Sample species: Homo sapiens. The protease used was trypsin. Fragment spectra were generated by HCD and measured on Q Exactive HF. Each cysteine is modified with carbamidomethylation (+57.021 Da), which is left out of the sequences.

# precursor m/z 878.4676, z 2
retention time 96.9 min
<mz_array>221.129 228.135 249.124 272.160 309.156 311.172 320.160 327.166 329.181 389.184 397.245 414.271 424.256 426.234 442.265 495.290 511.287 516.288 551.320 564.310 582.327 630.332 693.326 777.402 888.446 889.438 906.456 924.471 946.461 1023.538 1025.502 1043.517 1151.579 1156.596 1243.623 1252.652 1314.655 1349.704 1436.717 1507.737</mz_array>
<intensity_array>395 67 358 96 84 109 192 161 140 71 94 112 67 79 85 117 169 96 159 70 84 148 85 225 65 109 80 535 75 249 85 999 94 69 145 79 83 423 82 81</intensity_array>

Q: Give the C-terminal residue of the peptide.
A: H, histidine.

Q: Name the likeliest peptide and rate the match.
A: TGLGLASLPGPVK[+72.0211]SYSH
Conf.: probable, 90%
Alternatives: none

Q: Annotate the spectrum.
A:
| m/z | ion |
|---|---|
| 693.326 | y5 |
| 889.438 | y7 |
| 946.461 | y8 |
| 1043.517 | y9 |
| 1156.596 | y10 |
| 1243.623 | y11 |
| 1314.655 | y12 |
| 272.160 | b3 |
| 329.181 | b4 |
| 442.265 | b5 |
| 1025.502 | y9-H2O |
| 311.172 | b4-H2O |
| 424.256 | b5-H2O |
| 495.290 | b6-H2O |
| 582.327 | b7-H2O |
| 414.271 | a5 |
| 228.135 | int(GLG) |
| 397.245 | int(PVK[+72.0211]) |
| 551.320 | int(PGPVK[+72.0211]) |

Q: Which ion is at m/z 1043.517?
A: m/z 1043.517, ion y9, the last 9 residues (PGPVKSYSH), charge 1+.

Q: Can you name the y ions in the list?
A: y5, y7, y8, y9, y10, y11 and y12.

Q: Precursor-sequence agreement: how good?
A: The deviation from the calculated m/z of 878.4674 is +0.2 ppm.